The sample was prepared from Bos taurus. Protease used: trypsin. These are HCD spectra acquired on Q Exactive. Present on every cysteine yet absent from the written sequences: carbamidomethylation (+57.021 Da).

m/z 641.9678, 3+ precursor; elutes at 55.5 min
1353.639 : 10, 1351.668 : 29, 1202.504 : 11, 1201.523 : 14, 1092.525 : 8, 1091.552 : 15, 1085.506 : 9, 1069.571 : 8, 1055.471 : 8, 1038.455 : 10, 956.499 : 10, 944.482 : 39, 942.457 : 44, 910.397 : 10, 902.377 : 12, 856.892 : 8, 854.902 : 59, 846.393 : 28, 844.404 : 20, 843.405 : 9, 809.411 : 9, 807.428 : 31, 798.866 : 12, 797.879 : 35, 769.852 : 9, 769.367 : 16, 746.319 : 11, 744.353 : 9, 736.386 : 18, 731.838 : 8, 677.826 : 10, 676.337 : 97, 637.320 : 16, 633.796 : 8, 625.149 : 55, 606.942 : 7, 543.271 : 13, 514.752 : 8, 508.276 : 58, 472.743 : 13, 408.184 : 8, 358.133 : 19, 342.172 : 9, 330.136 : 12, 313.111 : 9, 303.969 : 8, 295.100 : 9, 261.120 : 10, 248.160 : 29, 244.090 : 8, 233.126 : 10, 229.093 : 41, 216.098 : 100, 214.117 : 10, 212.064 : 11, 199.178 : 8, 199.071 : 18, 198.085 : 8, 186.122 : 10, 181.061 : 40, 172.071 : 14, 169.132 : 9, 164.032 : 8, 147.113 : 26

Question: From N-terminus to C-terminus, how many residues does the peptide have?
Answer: It has 17 residues.

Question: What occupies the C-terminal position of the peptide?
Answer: K, lysine.

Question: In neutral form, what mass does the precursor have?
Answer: Taking the proton mass 1.00728 off the m/z and then multiplying by 3 gives 1922.882 Da.

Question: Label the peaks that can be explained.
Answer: 147.11 y1, 172.07 int(NG), 198.09 b2-H2O, 199.07 b2-NH3, 216.10 b2, 229.09 int(NGG), 248.16 y2, 313.11 b3-NH3, 358.13 int(NGGE), 472.74 y8++, 508.28 y4, 637.32 y5, 676.34 y11++, 736.39 y6, 769.37 y13++, 797.88 y14++, 807.43 y7, 846.39 y15-NH3++, 854.90 y15++, 944.48 y8, 1091.55 y9, 1351.67 y11

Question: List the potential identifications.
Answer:
#1 SQNGGEPYFHAVEPYTK | 0.99

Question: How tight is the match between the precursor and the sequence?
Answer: Compared with the calculated m/z (641.9672), the error amounts to +0.9 ppm.

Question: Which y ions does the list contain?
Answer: y1, y2, y4, y5, y6, y7, y8, y9, y11, y13, y14 and y15.

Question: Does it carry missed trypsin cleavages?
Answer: No.

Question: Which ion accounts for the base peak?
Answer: The m/z 216.098 peak is b2, meaning the first 2 residues (SQ), charge 1+.